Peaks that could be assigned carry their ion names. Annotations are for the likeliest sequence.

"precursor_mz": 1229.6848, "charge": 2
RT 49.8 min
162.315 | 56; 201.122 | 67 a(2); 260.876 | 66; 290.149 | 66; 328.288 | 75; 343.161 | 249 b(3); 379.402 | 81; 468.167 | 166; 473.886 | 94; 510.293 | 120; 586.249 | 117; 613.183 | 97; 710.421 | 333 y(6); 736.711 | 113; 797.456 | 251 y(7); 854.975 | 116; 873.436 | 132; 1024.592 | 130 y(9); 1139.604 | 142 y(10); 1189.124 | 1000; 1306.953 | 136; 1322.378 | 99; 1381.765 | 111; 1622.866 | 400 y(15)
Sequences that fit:
1. EVNIPIAVLGAEIDQVSPPELVR (45%)
2. EVNLPIAVLGAEIDQVSPPELVR (45%)
Observed mass: 2457.355 Da

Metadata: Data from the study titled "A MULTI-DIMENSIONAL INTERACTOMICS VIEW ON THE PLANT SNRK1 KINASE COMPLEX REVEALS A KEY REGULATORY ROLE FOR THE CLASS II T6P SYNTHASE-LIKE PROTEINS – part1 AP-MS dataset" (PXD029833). The sample is from Arabidopsis thaliana. Protease: trypsin.